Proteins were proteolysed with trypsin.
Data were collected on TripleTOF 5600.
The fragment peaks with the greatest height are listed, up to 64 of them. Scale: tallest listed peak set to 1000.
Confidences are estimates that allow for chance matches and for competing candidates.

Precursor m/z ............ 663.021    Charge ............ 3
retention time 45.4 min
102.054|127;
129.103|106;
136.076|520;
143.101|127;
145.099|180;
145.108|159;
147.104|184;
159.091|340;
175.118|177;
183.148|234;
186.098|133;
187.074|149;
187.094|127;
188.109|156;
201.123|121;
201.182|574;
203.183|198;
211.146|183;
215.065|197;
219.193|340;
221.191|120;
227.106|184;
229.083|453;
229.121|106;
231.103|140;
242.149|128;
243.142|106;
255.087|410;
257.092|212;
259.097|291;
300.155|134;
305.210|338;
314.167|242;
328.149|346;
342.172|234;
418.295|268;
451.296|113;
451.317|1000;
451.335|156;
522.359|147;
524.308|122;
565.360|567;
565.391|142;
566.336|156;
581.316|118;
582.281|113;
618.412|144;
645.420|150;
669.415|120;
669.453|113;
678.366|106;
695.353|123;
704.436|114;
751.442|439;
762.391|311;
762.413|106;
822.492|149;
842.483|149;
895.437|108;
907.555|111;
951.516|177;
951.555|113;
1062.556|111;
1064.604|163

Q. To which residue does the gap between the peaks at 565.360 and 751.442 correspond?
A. Difference 186.082, in line with tryptophan (W) (residue mass 186.079).

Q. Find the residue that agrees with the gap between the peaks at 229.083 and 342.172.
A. The peaks are 113.089 apart, matching leucine or isoleucine (L/I) with residue mass 113.084.

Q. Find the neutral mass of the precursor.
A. (m/z − 1.00728) × 3 = 1986.041 Da.

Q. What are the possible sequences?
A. [+42.0106]-GELQGGEPILEAWNK[+304.2054]
Match probability: 99%
Other possibilities: none

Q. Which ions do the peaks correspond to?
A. 102.054: imm(E), 159.091: imm(W), 229.083: b2, 305.210: cleaved tag, 314.167: a3, 342.172: b3, 451.317: y1, 524.308: int PILEA, 565.360: y2, 751.442: y3, 822.492: y4, 951.516: y5, 1064.604: y6

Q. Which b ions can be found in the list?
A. b2 and b3.